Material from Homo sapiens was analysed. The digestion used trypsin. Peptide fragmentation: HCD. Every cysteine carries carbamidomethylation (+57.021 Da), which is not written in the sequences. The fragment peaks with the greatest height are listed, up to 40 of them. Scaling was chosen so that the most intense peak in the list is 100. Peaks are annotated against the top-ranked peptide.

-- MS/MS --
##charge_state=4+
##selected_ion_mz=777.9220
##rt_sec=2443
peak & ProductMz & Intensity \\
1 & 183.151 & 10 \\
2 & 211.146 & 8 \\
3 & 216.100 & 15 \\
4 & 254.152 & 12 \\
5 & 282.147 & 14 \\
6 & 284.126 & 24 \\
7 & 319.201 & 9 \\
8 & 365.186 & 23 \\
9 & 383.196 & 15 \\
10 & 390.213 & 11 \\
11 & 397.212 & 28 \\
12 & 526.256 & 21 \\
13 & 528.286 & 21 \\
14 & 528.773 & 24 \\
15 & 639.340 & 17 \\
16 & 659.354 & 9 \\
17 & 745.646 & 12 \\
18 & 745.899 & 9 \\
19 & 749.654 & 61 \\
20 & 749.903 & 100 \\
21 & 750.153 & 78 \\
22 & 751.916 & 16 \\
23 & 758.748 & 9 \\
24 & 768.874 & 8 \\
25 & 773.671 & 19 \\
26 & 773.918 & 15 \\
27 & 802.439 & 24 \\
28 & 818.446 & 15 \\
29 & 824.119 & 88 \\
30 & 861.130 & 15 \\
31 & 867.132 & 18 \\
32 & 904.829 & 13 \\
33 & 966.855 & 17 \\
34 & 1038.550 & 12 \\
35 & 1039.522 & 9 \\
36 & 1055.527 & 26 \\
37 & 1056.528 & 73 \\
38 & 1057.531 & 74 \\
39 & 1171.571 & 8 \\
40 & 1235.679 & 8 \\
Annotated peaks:
m/z 390.213: y4
m/z 528.286: y10 2+
m/z 659.354: y12 2+
m/z 751.916: y14 2+
m/z 802.439: y15 2+
m/z 758.748: y21 3+
m/z 1235.679: y23 2+
m/z 824.119: y23 3+
m/z 867.132: y24 3+
m/z 904.829: y25 3+
m/z 966.855: y27 3+
m/z 749.654: y28 4+
m/z 211.146: b2
m/z 397.212: b4
m/z 639.340: b6
m/z 1038.550: y10-NH3
m/z 183.151: a2
m/z 773.671: prec-NH3 4+
m/z 216.100: GAS internal
m/z 282.147: PPS internal
m/z 284.126: PGE internal
m/z 526.256: PGELE internal
m/z 749.903: y28 4+ 13C
m/z 750.153: y28 4+ 13C2
m/z 773.918: prec-NH3 4+ 13C
Call: LPGELEPVQATQNKTGKYVPPSLRDGASR
P(correct): 0.90
Matched intensity: 66%
Organism: Homo sapiens
Observed mass: 3107.659 Da